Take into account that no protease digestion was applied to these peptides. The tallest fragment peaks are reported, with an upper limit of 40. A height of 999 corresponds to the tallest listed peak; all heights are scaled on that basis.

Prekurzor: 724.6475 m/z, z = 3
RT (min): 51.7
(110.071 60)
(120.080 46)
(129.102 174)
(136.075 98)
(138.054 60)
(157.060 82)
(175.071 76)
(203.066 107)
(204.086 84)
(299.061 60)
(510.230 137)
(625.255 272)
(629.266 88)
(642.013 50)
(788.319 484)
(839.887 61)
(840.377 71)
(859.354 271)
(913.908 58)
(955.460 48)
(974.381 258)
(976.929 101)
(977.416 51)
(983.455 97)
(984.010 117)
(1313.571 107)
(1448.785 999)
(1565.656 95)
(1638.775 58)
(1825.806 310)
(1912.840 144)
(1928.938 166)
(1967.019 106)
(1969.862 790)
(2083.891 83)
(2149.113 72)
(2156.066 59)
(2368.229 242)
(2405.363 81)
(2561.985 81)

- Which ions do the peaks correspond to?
  immonium F = 120.080, immonium Y = 136.075, a2 = 175.071, b2 = 203.066, y4 = 510.230, y5 = 625.255, y6 = 788.319, y7 = 859.354, a9 = 955.460, y8 = 974.381, y17-NH3^2 = 976.929, b9 = 983.455, b12 = 1313.571, y13 = 1565.656, y15 = 1825.806, y16 = 1912.840, y17 = 1969.862

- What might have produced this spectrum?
  SDGSFLRGYSQDAYDGRDY
Match confidence: 99%
Next best: -

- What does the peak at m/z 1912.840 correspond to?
  Ion y16 is the peak at m/z 1912.840: the last 16 residues (SFLRGYSQDAYDGRDY), charge 1+.

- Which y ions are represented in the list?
  y4, y5, y6, y7, y8, y13, y15, y16 and y17.

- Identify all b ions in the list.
  b2, b9 and b12.

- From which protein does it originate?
  MHC class I antigen 4*02401 (D18.1, Q95393), residues 126 to 144 (other genes whose proteins hold it: 10).